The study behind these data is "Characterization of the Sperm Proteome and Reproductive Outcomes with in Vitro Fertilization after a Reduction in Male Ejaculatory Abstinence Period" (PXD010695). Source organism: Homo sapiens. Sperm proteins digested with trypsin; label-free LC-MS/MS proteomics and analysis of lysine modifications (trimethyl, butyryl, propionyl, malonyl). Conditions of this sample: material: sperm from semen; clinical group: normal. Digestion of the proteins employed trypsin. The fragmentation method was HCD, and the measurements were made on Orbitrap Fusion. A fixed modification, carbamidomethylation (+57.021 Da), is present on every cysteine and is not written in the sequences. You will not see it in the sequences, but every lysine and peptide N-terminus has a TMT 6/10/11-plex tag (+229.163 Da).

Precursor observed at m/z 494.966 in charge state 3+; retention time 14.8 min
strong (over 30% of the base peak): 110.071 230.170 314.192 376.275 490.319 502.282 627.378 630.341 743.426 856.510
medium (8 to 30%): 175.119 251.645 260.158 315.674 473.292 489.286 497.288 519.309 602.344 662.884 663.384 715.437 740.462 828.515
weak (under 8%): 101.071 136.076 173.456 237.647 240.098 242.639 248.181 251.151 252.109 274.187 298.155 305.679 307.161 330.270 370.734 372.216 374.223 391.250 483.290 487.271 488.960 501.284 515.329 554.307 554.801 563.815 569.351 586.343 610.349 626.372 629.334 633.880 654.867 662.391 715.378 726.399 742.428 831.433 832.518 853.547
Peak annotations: 376.275 y(1) +K, 490.319 y(2) +N, 627.378 y(3) +H, 314.192 y(3)^2, 740.462 y(4) +L, 370.734 y(4)^2, 853.547 y(5) +L, 374.223 b(2) +GS, 502.282 b(3) +Q, 630.341 b(4) +Q, 743.426 b(5) +L, 856.510 b(6) +L, 497.288 b(7)^2 +H, 554.307 b(8)^2 +N, 473.292 y(2)-NH3, 610.349 y(3)-NH3, 305.679 y(3)-NH3^2, 726.399 b(5)-NH3, 602.344 a(4), 828.515 a(6), 488.960 prec-H2O^3, 489.286 prec-NH3^3, 251.151 int(LH), 252.109 int(HN), 483.290 int(QQLL), 101.071 Imm-Q, 110.071 Imm-H, 230.170 tag ion
Likeliest peptide: GSQQLLHNK
Est. probability: 99%
Modifications: only the fixed ones; Elemental formula: C59[13C]8H113N17[15N]2O18; Monoisotopic mass: 1481.8720 Da; From protein: Semenogelin-1 (SEMG1, P04279); Taxon: Homo sapiens; Measured neutral mass: 1481.876 Da; Residues the ladder does not order: G1-S2